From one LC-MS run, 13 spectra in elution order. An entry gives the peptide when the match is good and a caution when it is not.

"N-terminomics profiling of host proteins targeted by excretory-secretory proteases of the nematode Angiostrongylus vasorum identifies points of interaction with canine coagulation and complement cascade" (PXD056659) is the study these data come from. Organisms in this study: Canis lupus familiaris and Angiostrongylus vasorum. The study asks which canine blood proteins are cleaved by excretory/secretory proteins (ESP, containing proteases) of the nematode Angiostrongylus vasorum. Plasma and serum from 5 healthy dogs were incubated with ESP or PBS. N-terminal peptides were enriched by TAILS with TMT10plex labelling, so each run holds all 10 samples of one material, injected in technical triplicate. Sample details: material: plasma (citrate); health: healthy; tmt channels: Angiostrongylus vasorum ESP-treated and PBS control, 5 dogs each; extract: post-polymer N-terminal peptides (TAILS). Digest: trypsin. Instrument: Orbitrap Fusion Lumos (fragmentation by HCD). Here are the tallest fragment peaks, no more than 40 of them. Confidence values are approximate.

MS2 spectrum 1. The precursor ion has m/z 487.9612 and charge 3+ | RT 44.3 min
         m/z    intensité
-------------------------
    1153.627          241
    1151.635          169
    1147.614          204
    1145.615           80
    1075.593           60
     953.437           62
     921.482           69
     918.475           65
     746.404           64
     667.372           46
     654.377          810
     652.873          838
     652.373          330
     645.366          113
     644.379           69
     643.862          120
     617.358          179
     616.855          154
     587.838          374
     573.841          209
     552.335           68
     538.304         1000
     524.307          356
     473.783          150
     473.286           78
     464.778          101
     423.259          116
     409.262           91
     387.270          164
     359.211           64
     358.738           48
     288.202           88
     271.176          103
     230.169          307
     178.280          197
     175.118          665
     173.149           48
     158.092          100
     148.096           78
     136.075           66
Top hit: [+229.1629]-EK[+229.1629]ETEVLR
Confidence in the match: secure, 99%
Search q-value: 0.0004
Assigned peaks:
- 158.09: y1-NH3
- 175.12: y1
- 230.17: whole tag
- 271.18: y2-NH3
- 288.20: y2
- 358.74: b2++
- 359.21: b1
- 387.27: y3
- 423.26: b3++
- 464.78: b4-H2O++
- 473.78: b4++
- 538.30: b5++
- 552.34: y7++
- 587.84: b6++
- 617.36: y5
- 644.38: b7++
- 746.40: y6
- 1075.59: b5

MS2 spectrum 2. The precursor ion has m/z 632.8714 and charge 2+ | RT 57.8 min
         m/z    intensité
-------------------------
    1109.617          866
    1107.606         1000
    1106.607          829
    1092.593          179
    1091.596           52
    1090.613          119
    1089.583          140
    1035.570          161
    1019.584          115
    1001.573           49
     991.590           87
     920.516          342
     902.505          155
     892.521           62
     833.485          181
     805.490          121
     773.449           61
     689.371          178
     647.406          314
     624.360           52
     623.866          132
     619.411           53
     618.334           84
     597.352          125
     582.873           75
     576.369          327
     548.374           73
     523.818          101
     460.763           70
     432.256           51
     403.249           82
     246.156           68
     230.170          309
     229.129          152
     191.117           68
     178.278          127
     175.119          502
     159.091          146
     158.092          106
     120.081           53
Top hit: AFK[+229.1629]AWSVAR
Confidence in the match: secure, 99%
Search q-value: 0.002
Assigned peaks:
- 120.08: Imm-F
- 158.09: y1-NH3
- 159.09: Imm-W
- 175.12: y1
- 191.12: a2
- 229.13: y2-NH3
- 230.17: whole tag
- 246.16: y2
- 432.26: y4
- 460.76: b6++
- 523.82: y7++
- 548.37: a3
- 576.37: b3
- 597.35: y8++
- 618.33: y5
- 619.41: a4
- 623.87: prec-H2O++
- 624.36: prec-NH3++
- 647.41: b4
- 689.37: y6
- 805.49: a5
- 833.49: b5
- 892.52: a6
- 902.51: b6-H2O
- 920.52: b6
- 991.59: a7
- 1001.57: b7-H2O
- 1019.58: b7
- 1090.61: b8

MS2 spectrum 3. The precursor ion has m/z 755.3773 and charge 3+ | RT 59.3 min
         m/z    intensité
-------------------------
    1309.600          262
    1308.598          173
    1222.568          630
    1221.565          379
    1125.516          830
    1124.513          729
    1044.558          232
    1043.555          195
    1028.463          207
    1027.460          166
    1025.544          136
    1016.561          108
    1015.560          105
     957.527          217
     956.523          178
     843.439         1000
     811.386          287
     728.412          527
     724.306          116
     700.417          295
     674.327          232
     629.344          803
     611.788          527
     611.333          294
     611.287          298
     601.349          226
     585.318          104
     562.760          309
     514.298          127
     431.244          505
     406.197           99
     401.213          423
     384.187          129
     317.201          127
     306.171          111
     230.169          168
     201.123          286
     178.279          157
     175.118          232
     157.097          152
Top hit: [+229.1629]-SGGPTVN[+0.9840]LSPPSEHC[+57.0215]IPER
Confidence in the match: secure, 99%
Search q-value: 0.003
Assigned peaks:
- 175.12: y1
- 201.12: internal TV
- 230.17: whole tag
- 317.20: b1
- 384.19: y3-NH3
- 401.21: y3
- 406.20: y6++
- 431.24: b3
- 514.30: y4
- 562.76: y9++
- 601.35: a5
- 611.29: y10++
- 611.33: b5-H2O
- 629.34: b5
- 674.33: y5
- 700.42: a6
- 724.31: internal PSEHC[+57.0215]I
- 728.41: b6
- 811.39: y6
- 843.44: b7
- 956.52: b8
- 1015.56: a9
- 1016.56: a9 13C
- 1025.54: b9-H2O
- 1027.46: y8
- 1028.46: y8 13C
- 1043.56: b9
- 1044.56: b9 13C
- 1124.51: y9
- 1125.52: y9 13C
- 1221.57: y10
- 1308.60: y11
- 1309.60: y11 13C

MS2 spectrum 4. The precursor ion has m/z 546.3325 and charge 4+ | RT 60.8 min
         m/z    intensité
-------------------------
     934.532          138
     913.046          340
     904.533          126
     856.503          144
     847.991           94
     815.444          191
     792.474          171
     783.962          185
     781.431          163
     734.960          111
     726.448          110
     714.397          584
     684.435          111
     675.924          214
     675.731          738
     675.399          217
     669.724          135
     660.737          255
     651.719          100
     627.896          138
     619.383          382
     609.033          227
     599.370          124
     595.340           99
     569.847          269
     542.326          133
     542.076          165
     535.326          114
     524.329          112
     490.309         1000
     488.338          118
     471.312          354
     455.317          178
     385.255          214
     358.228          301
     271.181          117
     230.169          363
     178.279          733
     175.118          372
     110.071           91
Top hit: [+229.1629]-QLQDTLVK[+229.1629]QERPIR
Confidence in the match: secure, 99%
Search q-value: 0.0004
Assigned peaks:
- 175.12: y1
- 230.17: whole tag
- 271.18: y4++
- 358.23: b1
- 385.26: y3
- 471.31: b2
- 490.31: y10+++
- 524.33: y4-NH3
- 542.08: prec-NH3++++
- 542.33: prec-NH3++++ 13C
- 569.85: y7-NH3++
- 599.37: b3
- 609.03: y13+++
- 619.38: y8-NH3++
- 627.90: y8++
- 675.92: y9-NH3++
- 684.44: y9++
- 714.40: b4
- 726.45: y10-NH3++
- 734.96: y10++
- 781.43: y6-NH3
- 783.96: y11-NH3++
- 792.47: y11++
- 815.44: b5
- 847.99: y12-NH3++
- 856.50: y12++
- 904.53: y13-NH3++
- 913.05: y13++

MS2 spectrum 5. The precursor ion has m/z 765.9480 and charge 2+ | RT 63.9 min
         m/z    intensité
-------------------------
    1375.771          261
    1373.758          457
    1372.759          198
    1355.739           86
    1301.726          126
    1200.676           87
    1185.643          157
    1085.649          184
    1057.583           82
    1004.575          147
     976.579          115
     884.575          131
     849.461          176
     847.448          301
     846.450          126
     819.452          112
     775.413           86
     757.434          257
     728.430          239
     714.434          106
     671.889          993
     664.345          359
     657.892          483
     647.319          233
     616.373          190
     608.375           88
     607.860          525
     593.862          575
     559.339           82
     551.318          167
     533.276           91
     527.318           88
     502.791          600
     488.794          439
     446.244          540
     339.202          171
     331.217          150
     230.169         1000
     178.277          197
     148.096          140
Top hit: [+229.1629]-TDSNK[+229.1629]PLQLG
Confidence in the match: secure, 99%
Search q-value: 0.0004
Assigned peaks:
- 230.17: whole tag
- 331.22: b1
- 339.20: internal PLQ
- 446.24: b2
- 502.79: b5++
- 527.32: y5
- 533.28: b3
- 551.32: b6++
- 559.34: internal SNK[+229.1629]
- 607.86: b7++
- 647.32: b4
- 671.89: b8++
- 728.43: b9++
- 757.43: prec-NH3++
- 884.58: y6
- 976.58: a5
- 1004.58: b5
- 1085.65: y8
- 1200.68: y9

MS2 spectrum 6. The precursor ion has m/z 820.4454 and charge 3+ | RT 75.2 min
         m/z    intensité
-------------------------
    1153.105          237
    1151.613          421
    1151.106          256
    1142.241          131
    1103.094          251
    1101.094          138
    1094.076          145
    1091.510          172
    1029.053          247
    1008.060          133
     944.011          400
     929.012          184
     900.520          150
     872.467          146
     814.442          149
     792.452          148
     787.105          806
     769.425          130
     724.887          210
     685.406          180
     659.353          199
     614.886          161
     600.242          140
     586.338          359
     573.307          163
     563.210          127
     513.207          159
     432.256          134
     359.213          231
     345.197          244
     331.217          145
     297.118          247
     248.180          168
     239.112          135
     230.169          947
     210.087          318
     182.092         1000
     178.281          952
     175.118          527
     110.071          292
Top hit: [+229.1629]-DK[+100.0160]PVLEK[+229.1629]SQC[+57.0215]LAEVER
Confidence in the match: probable, 90%
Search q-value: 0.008
Assigned peaks:
- 175.12: y1
- 230.17: whole tag
- 345.20: b1
- 573.31: b2
- 724.89: y10++
- 769.43: b4
- 792.45: b9++
- 814.44: prec-H2O+++
- 872.47: b10++
- 929.01: b11++
- 944.01: y14++
- 1029.05: b13++
- 1091.51: y9

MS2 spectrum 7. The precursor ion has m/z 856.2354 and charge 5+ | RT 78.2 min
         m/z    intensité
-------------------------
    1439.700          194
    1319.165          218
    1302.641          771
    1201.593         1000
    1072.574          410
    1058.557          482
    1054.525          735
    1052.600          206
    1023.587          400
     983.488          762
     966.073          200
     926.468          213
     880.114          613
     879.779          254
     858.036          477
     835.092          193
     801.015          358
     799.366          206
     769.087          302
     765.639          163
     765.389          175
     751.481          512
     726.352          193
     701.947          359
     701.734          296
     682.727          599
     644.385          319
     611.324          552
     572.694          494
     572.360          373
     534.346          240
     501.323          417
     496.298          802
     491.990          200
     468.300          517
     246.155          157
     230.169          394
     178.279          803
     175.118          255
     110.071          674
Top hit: [+229.1629]-K[+229.1629]EVTK[+229.1629]EVVNSEDGSDC[+57.0215]GDLSHTFAGSLDDLHAR picked at isotope +1
Confidence in the match: secure, 99%
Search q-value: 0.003
Assigned peaks:
- 110.07: Imm-H
- 175.12: y1
- 230.17: whole tag
- 246.16: y2
- 468.30: b6+++
- 496.30: y4
- 501.32: b7+++
- 534.35: b8+++
- 572.36: b9+++
- 572.69: b9+++ 13C
- 611.32: y5
- 644.39: b11+++
- 682.73: b12+++
- 701.73: b13+++
- 701.95: b6++
- 726.35: y6
- 751.48: b7++
- 769.09: b15+++
- 801.02: b8++
- 858.04: b9++
- 879.78: b18+++
- 880.11: b18+++ 13C
- 926.47: y8
- 966.07: b11++
- 983.49: y9
- 1023.59: b12++
- 1054.53: y10
- 1201.59: y11
- 1302.64: y12
- 1319.17: b18++
- 1439.70: y13

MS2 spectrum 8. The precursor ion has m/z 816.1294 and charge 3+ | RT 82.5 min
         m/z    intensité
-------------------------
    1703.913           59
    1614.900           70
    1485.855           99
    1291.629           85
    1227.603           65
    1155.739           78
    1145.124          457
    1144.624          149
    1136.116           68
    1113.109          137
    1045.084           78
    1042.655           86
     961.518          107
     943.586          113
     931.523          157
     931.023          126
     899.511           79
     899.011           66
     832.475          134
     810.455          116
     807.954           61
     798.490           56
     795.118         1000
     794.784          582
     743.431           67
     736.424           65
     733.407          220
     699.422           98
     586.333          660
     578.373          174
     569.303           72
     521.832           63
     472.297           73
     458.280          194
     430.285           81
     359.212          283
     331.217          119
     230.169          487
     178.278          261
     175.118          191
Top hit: [+229.1629]-EVQFVESGGELVK[+229.1629]PGGSLR
Confidence in the match: favoured, 75%
Alternatives: something unlisted - outside chance, 25%
Assigned peaks:
- 175.12: y1
- 230.17: whole tag
- 331.22: a1
- 359.21: b1
- 430.29: a2
- 458.28: b2
- 472.30: y7++
- 521.83: y8++
- 578.37: y9++
- 586.33: b3
- 733.41: b4
- 743.43: y13++
- 807.95: y14++
- 810.46: prec-NH3+++
- 832.48: b5
- 931.02: b13++
- 931.52: b13++ 13C
- 943.59: y7
- 961.52: b6
- 1042.66: y8
- 1155.74: y9
- 1291.63: b10
- 1485.86: y13
- 1614.90: y14

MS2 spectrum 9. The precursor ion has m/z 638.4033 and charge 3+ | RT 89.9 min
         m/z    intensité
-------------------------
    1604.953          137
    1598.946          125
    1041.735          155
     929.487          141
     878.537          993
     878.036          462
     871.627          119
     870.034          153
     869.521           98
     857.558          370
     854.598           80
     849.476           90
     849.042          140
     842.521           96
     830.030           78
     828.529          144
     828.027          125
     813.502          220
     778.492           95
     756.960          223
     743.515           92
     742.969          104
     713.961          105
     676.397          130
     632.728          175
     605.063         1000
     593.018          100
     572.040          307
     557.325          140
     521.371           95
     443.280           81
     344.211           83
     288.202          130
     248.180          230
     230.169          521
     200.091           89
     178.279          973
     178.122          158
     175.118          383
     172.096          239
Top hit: [+229.1629]-VGGNSK[+100.0160]GILK[+229.1629]ILR
Confidence in the match: probable, 85%
Alternatives: something unlisted - outside chance, 15%
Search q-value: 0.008
Assigned peaks:
- 175.12: y1
- 230.17: whole tag
- 288.20: y2
- 443.28: b3
- 521.37: y7++
- 557.33: b4
- 632.73: prec-NH3+++
- 756.96: b10++
- 813.50: b11++
- 854.60: y5-NH3
- 870.03: b12++
- 871.63: y5
- 929.49: b7
- 1041.74: y7

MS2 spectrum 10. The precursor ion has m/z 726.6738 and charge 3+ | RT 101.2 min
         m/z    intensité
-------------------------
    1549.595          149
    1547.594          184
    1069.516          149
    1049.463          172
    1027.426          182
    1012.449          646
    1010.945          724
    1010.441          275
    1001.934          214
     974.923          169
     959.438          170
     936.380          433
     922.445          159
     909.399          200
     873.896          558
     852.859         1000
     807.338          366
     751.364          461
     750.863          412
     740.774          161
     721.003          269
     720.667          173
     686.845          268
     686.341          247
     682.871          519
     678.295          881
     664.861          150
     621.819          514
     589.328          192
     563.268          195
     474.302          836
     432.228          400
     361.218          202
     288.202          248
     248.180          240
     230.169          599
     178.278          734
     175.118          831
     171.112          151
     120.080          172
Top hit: [+229.1629]-SDMDEELFLEEDIVSR + a sodium ion in place of a proton (+21.982 Da) (site open)
Confidence in the match: probable, 90%
Assigned peaks:
- 120.08: Imm-F
- 175.12: y1
- 230.17: whole tag
- 361.22: y3
- 432.23: b2
- 474.30: y4
- 563.27: b3
- 589.33: y5
- 621.82: y10++
- 678.30: b4
- 686.34: y11++
- 686.85: y11++ 13C
- 720.67: prec-H2O+++
- 721.00: prec-NH3+++
- 750.86: y12++
- 751.36: y12++ 13C
- 807.34: b5
- 873.90: y14++
- 936.38: b6
- 1049.46: b7

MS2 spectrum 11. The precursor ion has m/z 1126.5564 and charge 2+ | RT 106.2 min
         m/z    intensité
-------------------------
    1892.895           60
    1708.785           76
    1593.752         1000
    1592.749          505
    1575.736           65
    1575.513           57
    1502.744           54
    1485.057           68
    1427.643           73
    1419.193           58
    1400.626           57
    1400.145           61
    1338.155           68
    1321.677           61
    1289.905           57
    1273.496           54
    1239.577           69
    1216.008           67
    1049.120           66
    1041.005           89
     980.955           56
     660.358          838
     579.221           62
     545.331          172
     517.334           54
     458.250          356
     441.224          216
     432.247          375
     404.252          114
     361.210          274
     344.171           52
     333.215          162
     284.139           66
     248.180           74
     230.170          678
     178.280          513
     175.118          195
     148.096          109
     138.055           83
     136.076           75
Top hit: [+229.1629]-MALDPC[+57.0215]SAYISLNEPWR
Confidence in the match: probable, 90%
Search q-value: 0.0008
Assigned peaks:
- 136.08: Imm-Y
- 175.12: y1
- 230.17: whole tag
- 284.14: internal PW
- 333.22: a1
- 344.17: y2-NH3
- 361.21: b1
- 404.25: a2
- 432.25: b2
- 441.22: y3-NH3
- 458.25: y3
- 517.33: a3
- 545.33: b3
- 579.22: internal PC[+57.0215]SAY
- 660.36: b4
- 1575.74: y13-NH3
- 1592.75: y13

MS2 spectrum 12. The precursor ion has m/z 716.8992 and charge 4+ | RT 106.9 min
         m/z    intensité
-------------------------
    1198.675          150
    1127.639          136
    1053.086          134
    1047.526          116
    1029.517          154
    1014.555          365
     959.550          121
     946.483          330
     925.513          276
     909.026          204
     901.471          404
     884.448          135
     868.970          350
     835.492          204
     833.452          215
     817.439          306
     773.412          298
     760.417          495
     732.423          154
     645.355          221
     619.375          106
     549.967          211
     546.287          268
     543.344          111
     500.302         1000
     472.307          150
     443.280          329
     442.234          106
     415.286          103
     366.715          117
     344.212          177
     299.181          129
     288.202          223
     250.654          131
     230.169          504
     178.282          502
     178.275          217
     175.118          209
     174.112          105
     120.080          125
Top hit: [+229.1629]-NVGPYGETFNK[+229.1629]ALLQQVEELR picked at isotope +1
Confidence in the match: secure, 99%
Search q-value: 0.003
Assigned peaks:
- 120.08: Imm-F
- 175.12: y1
- 230.17: whole tag
- 288.20: y2
- 344.21: b1
- 415.29: a2
- 442.23: y7-H2O++
- 443.28: b2
- 472.31: a3
- 500.30: b3
- 543.34: internal NK[+229.1629]A
- 546.29: y4
- 619.38: internal FNK[+229.1629]
- 645.36: y5
- 732.42: a5
- 760.42: b5
- 773.41: y6
- 817.44: b6
- 833.45: b11++
- 835.49: y12++
- 868.97: b12++
- 884.45: y7-NH3
- 901.47: y7
- 909.03: y13++
- 925.51: b13++
- 946.48: b7
- 959.55: y14++
- 1014.56: y8
- 1029.52: b8-H2O
- 1047.53: b8
- 1127.64: y9
- 1198.68: y10

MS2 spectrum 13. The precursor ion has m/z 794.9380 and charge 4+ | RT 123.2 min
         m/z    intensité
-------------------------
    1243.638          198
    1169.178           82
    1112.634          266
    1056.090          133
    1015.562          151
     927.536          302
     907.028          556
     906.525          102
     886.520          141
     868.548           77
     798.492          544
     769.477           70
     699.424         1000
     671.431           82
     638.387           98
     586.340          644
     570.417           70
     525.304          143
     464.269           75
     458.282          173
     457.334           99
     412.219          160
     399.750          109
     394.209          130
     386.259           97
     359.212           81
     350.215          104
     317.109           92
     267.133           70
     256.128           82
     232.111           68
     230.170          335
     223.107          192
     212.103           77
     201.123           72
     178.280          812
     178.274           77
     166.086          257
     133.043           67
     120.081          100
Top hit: unidentified